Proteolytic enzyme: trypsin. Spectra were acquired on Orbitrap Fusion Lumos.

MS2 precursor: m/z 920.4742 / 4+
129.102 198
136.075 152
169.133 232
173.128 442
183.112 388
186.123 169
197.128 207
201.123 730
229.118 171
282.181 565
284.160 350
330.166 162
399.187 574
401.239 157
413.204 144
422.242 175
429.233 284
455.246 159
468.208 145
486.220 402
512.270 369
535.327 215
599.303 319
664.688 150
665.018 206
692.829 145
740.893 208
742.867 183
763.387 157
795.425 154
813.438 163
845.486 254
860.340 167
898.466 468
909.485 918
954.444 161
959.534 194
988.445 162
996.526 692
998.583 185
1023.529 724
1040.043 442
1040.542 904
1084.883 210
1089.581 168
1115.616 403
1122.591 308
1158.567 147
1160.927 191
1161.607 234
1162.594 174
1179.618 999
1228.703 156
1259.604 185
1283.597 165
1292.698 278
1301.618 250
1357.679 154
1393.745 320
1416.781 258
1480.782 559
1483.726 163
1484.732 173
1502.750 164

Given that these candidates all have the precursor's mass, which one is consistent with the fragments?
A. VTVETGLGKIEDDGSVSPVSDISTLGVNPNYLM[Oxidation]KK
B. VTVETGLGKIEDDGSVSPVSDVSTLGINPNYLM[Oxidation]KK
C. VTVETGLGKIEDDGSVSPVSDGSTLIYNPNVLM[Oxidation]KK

A, peptide VTVETGLGKIEDDGSVSPVSDISTLGVNPNYLM[Oxidation]KK. How many b and y ions match? 22 for A, 17 for B and 16 for C.

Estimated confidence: very high
Peak labels: y1-H2O (129.102), imm Y (136.075), PV-CO internal (169.133), a2 (173.128), b2-H2O (183.112), GK internal (186.123), PV internal (197.128), b2 (201.123), VE internal (229.118), b3-H2O (282.181), VSP internal (284.160), TVE internal (330.166), PVSD internal (399.187), a4 (401.239), y3 (422.242), b4 (429.233), y7^2 (455.246), y8^2 (512.270), y4 (535.327), PVSDIS internal (599.303), y18^3 (664.688), y18^3 13C (665.018), y13^2 (740.893), b15-NH3^2 (742.867), y7-CH4SO (845.486), y16^2 (898.466), y7 (909.485), y8-CH4SO (959.534), y18^2 (996.526), b10 (998.583), y8 (1023.529), y19^2 (1040.043), y19^2 13C (1040.542), y20^2 (1089.581), y10-CH4SO (1115.616), y9 (1122.591), y22^2 (1161.607), y10-NH3 (1162.594), y10 (1179.618), y11-CH4SO (1228.703), y11 (1292.698), b13 (1357.679), y12 (1393.745), y13-CH4SO (1416.781), y13 (1480.782), b15-H2O (1483.726), b15-H2O 13C (1484.732)